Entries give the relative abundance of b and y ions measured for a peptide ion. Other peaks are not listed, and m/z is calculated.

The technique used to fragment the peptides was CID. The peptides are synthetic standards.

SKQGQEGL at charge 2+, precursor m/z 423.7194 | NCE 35
132.102 6 y1
189.123 11 y2
216.134 52 b2
318.166 11 y3
329.661 5 b6 2+
344.193 15 b3
358.172 12 b7 2+
380.203 2 y7 2+
401.214 20 b4
446.225 4 y4
503.246 10 y5
529.273 17 b5
631.305 100 y6
658.315 17 b6
715.337 16 b7
759.400 1 y7

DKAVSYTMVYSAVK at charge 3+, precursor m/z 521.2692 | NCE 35
159.113 2 y3 2+
244.129 15 b2
246.181 9 y2
251.137 2 b5 2+
284.160 8 y5 2+
315.166 6 b3
317.218 6 y3
332.669 9 b6 2+
333.695 17 y6 2+
383.193 26 b7 2+
399.215 36 y7 2+
404.250 15 y4
414.235 15 b4
448.713 32 b8 2+
449.739 13 y8 2+
498.247 72 b9 2+
501.267 28 b5
531.270 6 y9 2+
567.314 87 y5
574.786 8 y10 2+
579.779 11 b10 2+
623.295 8 b11 2+
624.321 8 y11 2+
658.813 11 b12 2+
659.839 17 y12 2+
664.330 25 b6
666.382 100 y6
708.347 28 b13 2+
723.887 4 y13 2+
765.378 30 b7
797.423 26 y7
896.418 43 b8
898.470 4 y8
995.487 2 b9

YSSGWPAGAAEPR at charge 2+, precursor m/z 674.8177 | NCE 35
272.172 7 y2
384.704 4 y8 2+
401.214 2 y3
472.251 3 y4
477.743 2 y9 2+
543.289 1 y5
549.770 3 y11 2+
581.235 29 b5
600.310 4 y6
749.325 2 b7
768.400 100 y8
877.384 2 b9
948.421 3 b10
954.479 3 y9
1011.501 3 y10
1077.464 7 b11
1098.533 3 y11

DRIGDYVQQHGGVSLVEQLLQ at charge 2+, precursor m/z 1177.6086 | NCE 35
442.241 3 b4
501.303 1 y4
557.268 19 b5
635.302 1 b11 2+
704.383 2 y13 2+
713.347 2 b13 2+
720.331 4 b6
756.863 3 b14 2+
813.405 4 b15 2+
819.400 9 b7
842.498 2 y7
862.939 10 b16 2+
927.461 18 b17 2+
929.530 3 y8
947.458 13 b8
956.992 2 y17 2+
985.503 2 y18 2+
991.490 59 b18 2+
1042.045 19 y19 2+
1048.032 100 b19 2+
1075.517 21 b9
1085.620 2 y10
1104.574 80 b20 2+
1120.095 47 y20 2+
1142.642 7 y11
1212.576 26 b10
1269.597 11 b11
1279.700 9 y12
1326.619 2 b12
1407.759 4 y13
1425.687 22 b13
1512.719 2 b14
1535.818 2 y14
1625.803 8 b15
1634.886 2 y15
1724.871 12 b16
1797.949 11 y16
1853.914 6 b17

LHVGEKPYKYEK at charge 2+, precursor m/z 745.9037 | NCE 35
251.150 73 b2
276.155 10 y2
332.692 10 b6 2+
350.219 57 b3
407.240 6 b4
414.219 2 y6 2+
439.219 33 y3
526.798 4 b9 2+
536.283 33 b5
542.787 2 y8 2+
567.314 10 y4
571.298 8 y9 2+
608.330 12 b10 2+
620.832 37 y10 2+
664.378 51 b6
672.851 96 b11 2+
689.362 18 y11 2+
730.377 8 y5
827.430 82 y6
924.494 14 b8
955.525 45 y7
1052.589 37 b9
1084.567 14 y8
1141.589 100 y9
1215.652 14 b10
1240.657 96 y10
1344.695 20 b11

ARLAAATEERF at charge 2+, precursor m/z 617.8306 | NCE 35
228.146 7 b2
322.187 20 y2
341.230 4 b3
412.267 7 b4
447.719 4 y8 2+
451.230 75 y3
457.241 35 b9 2+
483.304 7 b5
504.261 4 y9 2+
535.291 44 b10 2+
554.341 15 b6
580.273 5 y4
582.312 15 y10 2+
655.389 9 b7
681.320 9 y5
752.357 16 y6
784.431 100 b8
823.394 15 y7
894.432 16 y8
913.474 33 b9
1007.516 33 y9

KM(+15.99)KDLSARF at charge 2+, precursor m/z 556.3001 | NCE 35
276.138 12 b2
354.687 12 y6 2+
404.233 6 b3
473.761 29 b8 2+
480.257 12 y4
492.253 100 y8 2+
519.260 24 b4
593.341 82 y5
708.367 29 y6
836.462 35 y7
983.498 29 y8

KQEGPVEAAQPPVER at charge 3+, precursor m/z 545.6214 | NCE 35
250.645 3 y4 2+
270.642 2 b5 2+
299.171 33 y5 2+
304.162 1 y2
363.201 3 y6 2+
384.698 1 b7 2+
386.203 1 b3
398.719 3 y7 2+
420.217 7 b8 2+
434.238 2 y8 2+
455.735 31 b9 2+
498.759 2 y9 2+
500.283 8 y4
519.764 79 b10 2+
568.291 3 b11 2+
596.820 3 y11 2+
597.336 100 y5
639.346 4 b6
725.394 18 y6
730.873 2 b14 2+
753.881 2 y14 2+
768.389 6 b7
796.431 3 y7
839.426 6 b8
910.463 7 b9
1038.521 10 b10

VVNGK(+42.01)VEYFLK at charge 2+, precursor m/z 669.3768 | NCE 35
199.144 5 b2
260.197 7 y2
270.661 1 b5 2+
313.187 7 b3
370.208 3 b4
407.265 16 y3
484.776 2 y7 2+
513.287 4 y8 2+
539.782 5 b9 2+
540.314 15 b5
570.329 100 y4
596.324 2 b10 2+
619.843 16 y10 2+
639.382 18 b6
699.371 37 y5
768.425 13 b7
798.440 49 y6
931.488 9 b8
968.545 10 y7
1025.567 32 y8
1078.557 11 b9
1139.609 72 y9
1191.641 20 b10